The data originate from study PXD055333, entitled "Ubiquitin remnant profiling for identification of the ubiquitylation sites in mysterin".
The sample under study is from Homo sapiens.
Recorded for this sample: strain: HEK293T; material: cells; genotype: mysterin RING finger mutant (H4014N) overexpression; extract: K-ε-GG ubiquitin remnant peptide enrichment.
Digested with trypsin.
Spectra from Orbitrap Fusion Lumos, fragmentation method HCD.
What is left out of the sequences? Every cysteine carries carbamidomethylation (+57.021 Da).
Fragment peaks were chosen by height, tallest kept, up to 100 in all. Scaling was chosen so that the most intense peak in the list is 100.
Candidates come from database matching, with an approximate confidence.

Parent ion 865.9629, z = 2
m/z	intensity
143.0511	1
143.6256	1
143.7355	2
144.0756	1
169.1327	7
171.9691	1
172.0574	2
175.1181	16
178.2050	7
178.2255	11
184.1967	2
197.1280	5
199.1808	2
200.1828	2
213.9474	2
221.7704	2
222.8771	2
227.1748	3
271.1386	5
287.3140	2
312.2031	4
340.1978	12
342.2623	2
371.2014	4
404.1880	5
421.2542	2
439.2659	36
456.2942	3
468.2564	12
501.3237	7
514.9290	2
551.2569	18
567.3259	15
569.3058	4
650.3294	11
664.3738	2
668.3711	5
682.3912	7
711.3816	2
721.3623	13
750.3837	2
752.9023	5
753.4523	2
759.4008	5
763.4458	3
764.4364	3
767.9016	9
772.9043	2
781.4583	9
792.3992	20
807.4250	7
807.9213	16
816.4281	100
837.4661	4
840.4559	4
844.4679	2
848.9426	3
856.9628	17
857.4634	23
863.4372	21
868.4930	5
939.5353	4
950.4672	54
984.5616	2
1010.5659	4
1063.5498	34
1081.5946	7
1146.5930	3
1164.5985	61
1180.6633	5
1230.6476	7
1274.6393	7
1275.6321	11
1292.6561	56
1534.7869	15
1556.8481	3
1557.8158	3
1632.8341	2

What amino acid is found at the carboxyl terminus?
It is arginine (R).

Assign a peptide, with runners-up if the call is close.
VPK(gg)QTLSAAAVFNDR 99%

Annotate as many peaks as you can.
mz,ion
175.1181,y1+
404.1880,y3+
551.2569,y4+
650.3294,y5+
721.3623,y6+
792.3992,y7+
863.4372,y8+
950.4672,y9+
1063.5498,y10+
1164.5985,y11+
1292.6561,y12+
1534.7869,y13+
767.9016,y13++
816.4281,y14++
197.1280,b2+
439.2659,b3+
567.3259,b4+
668.3711,b5+
781.4583,b6+
868.4930,b7+
939.5353,b8+
1010.5659,b9+
1081.5946,b10+
1180.6633,b11+
664.3738,b12++
1146.5930,y11-H2O+
1274.6393,y12-H2O+
1275.6321,y12-NH3+
807.4250,y14-H2O++
807.9213,y14-NH3++
421.2542,b3-H2O+
763.4458,b6-H2O+
764.4364,b6-NH3+
169.1327,a2+
856.9628,parent-H2O++
312.2031,internal PK(gg)-CO
340.1978,internal PK(gg)
371.2014,internal K(gg)Q
468.2564,internal PK(gg)Q
569.3058,internal PK(gg)QT
682.3912,internal PK(gg)QTL
857.4634,parent-H2O++ isotope

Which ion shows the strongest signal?
The ion y14++ gives the peak at m/z 816.4281; it corresponds to the last 14 residues (PKQTLSAAAVFNDR), charge 2+.

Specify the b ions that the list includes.
b2, b3, b4, b5, b6, b7, b8, b9, b10, b11 and b12.

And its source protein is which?
E3 ubiquitin-protein ligase RNF213 (RNF213, Q63HN8), residues 1969 to 1983.

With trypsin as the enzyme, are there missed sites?
There are none.